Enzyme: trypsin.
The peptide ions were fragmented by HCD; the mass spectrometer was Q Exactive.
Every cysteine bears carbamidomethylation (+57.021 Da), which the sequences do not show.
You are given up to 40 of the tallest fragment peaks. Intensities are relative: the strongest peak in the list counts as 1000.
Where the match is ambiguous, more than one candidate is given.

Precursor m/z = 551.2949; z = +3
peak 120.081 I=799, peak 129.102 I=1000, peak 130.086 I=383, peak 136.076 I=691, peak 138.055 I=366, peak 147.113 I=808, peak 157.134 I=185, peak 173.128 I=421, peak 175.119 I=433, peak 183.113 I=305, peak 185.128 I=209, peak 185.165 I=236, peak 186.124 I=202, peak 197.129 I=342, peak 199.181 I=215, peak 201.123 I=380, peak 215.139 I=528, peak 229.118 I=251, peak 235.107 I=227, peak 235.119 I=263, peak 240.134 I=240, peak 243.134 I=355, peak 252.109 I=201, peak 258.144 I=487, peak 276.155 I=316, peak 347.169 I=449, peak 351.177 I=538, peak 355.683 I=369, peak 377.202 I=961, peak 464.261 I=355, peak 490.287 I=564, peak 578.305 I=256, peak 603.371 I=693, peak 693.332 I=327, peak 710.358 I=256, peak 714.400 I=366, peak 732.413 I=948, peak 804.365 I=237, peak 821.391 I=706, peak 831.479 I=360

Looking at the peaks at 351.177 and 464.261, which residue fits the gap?
Gap: 113.084 | Match: leucine or isoleucine (L/I) | Residue mass: 113.084

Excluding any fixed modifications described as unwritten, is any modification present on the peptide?
No, nothing to report.

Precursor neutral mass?
M = (m/z − 1.00728) × 3 = 1650.863 Da.

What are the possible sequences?
VNHLNDQVELLTEK
Estimated confidence: 0.99

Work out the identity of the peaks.
129.102 y(1)-H2O | 130.086 y(1)-NH3 | 147.113 y(1) | 186.124 a(2) | 197.129 int. LT-H2O | 201.123 int. VE-CO | 215.139 int. LT | 229.118 int. VE | 243.134 int. EL | 252.109 int. NH | 258.144 y(2)-H2O | 276.155 y(2) | 347.169 b(6)++ | 351.177 b(3) | 377.202 y(3) | 464.261 b(4) | 490.287 y(4) | 578.305 b(5) | 603.371 y(5) | 693.332 b(6) | 714.400 y(6)-H2O | 732.413 y(6) | 804.365 b(7)-NH3 | 821.391 b(7) | 831.479 y(7)